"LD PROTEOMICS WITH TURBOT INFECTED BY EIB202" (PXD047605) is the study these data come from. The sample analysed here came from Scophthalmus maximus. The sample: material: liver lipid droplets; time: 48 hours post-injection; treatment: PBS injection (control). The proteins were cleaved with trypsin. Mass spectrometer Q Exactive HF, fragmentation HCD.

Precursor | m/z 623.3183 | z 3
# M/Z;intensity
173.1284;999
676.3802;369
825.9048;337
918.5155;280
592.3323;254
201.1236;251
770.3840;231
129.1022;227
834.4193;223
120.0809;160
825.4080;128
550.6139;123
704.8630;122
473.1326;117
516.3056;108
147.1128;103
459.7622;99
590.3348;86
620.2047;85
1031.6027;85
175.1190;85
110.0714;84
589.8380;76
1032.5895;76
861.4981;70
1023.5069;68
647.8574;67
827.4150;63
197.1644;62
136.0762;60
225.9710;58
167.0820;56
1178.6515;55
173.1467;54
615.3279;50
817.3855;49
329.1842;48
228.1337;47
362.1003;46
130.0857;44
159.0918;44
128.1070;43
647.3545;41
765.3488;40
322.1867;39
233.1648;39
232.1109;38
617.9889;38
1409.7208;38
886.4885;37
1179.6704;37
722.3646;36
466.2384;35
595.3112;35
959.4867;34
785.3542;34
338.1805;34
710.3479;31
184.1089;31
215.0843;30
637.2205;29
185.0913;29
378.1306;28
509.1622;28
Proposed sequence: TVQMDDFLGGKPIQYR
Confidence: 99%
Close rivals: nothing close
Mods: none
Molecular formula: C83H130N22O25S
Monoisotopic mass: 1866.9298 Da
Matched intensity: 64%
Backbone bonds with an ion: 12 of 15
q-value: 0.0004
Measured neutral mass: 1866.933 Da
Specificity: one end was not made by the enzyme
Stretches of unproven order: T1-V2, G10-K11, P12-I13
Fragment matches: 175.1190 y1, 338.1805 y2, 466.2384 y3, 676.3802 y5, 861.4981 y7, 918.5155 y8, 459.7622 y8++, 1031.6027 y9, 516.3056 y9++, 1178.6515 y10, 589.8380 y10++, 647.3545 y11++, 704.8630 y12++, 770.3840 y13++, 834.4193 y14++, 201.1236 b2, 329.1842 b3, 825.4080 y14-H2O++, 825.9048 y14-NH3++, 173.1284 a2, 228.1337 internal VQ, 362.1003 internal MDD, 378.1306 internal DDF, 120.0809 F immonium, 136.0762 Y immonium, 590.3348 y10++ isotope